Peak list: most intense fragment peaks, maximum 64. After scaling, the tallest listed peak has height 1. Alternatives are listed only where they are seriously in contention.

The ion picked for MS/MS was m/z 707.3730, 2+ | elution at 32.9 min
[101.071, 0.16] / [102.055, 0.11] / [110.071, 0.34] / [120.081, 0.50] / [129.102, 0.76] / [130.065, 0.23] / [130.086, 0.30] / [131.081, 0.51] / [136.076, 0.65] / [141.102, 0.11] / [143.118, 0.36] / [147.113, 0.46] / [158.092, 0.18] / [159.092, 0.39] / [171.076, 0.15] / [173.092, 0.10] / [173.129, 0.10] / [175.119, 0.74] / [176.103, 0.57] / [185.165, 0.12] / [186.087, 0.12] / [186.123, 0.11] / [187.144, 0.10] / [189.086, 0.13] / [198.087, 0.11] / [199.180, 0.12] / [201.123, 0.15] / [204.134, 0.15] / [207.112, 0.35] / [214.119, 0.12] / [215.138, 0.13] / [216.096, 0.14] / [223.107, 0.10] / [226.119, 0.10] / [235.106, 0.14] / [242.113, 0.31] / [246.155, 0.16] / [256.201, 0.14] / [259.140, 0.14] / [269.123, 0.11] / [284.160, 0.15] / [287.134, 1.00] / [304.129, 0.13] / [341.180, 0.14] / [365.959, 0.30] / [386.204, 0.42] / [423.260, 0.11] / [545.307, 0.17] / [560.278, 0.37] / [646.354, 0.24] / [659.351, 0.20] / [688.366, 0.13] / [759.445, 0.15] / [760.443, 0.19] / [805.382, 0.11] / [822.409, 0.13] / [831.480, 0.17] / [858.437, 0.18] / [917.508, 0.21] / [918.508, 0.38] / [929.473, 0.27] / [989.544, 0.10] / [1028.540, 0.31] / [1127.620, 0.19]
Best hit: [+57.0215]-TQVVAGTNYYIK
Match probability: 0.70
Other candidates: other 0.30
Interpreted peaks:
| m/z | ion |
|---|---|
| 101.07 | Q immonium |
| 129.10 | y(1)-H2O |
| 130.09 | y(1)-NH3 |
| 131.08 | a(1) |
| 136.08 | Y immonium |
| 147.11 | y(1) |
| 259.14 | a(2) |
| 269.12 | b(2)-H2O |
| 287.13 | b(2) |
| 386.20 | b(3) |
| 423.26 | y(3) |
| 858.44 | y(7) |
| 929.47 | y(8) |
| 1028.54 | y(9) |
| 1127.62 | y(10) |

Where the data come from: The sample was digested using trypsin. Acquisition was done on Q Exactive HF-X.